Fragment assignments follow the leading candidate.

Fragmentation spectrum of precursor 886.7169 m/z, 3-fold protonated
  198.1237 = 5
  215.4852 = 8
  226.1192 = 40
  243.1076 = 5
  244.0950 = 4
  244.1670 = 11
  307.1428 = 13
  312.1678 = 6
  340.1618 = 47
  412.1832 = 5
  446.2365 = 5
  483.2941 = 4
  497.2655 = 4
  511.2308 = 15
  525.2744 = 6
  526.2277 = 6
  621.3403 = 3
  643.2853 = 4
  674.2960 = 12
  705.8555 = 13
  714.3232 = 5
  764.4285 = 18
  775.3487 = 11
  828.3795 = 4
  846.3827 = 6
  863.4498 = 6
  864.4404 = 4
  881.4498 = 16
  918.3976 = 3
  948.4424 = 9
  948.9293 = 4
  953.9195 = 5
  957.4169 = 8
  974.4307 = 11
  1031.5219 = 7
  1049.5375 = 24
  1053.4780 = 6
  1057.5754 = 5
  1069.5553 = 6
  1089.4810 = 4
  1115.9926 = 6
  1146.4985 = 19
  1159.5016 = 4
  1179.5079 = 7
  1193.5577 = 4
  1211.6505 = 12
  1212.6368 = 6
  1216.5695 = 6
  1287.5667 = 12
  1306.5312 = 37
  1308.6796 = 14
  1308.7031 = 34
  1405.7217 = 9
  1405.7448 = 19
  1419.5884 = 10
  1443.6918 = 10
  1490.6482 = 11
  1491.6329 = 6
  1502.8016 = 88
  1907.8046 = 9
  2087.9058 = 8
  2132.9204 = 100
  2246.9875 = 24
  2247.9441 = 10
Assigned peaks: 307.1428 is y2; 340.1618 is int PQN; 412.1832 is b4; 511.2308 is y4; 526.2277 is b5; 643.2853 is int PEAC(cam)K(cam); 674.2960 is y5; 714.3232 is int PEAC(cam)K(cam)A; 775.3487 is y6; 828.3795 is y7-H2O; 846.3827 is y7; 918.3976 is y15++; 953.9195 is y16++; 957.4169 is y8-NH3; 974.4307 is y8; 1089.4810 is y9; 1146.4985 is y10; 1179.5079 is y20-NH3++; 1306.5312 is y11; 1419.5884 is y12; 1490.6482 is y13; 2132.9204 is y18; 2246.9875 is y19
Suggested sequence: DAPQNPEAC(cam)K(cam)ALC(cam)GDQATYGFC(cam)K
Assignment confidence: fairly high
Modifications: carbamidomethylation on C9, carbamidomethylation on K10, carbamidomethylation on C13 and carbamidomethylation on C22; Elemental formula: C110H168N32O39S3; Calculated monoisotopic mass: 2657.1309 Da; Precursor mass error: -0.7 ppm; Matched intensity: 44%; Bond coverage: 15 of 22; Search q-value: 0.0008; Protein match: Alpha-2-HS-glycoprotein 1 precursor (ahsg1, A0A8M1PKY8); Location: 211-233; Order taken from the database: D1-Q4, P6-E7, C9-K10, G20-F21, C22-K23

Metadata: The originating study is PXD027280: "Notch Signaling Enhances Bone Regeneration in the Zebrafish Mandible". Source species: Danio rerio. Sample details: material: regenerating mandible tissue. Digestion: trypsin. Acquisition was done on Q Exactive HF. Fragments with a clear isotope pattern were recalculated as singly charged ions.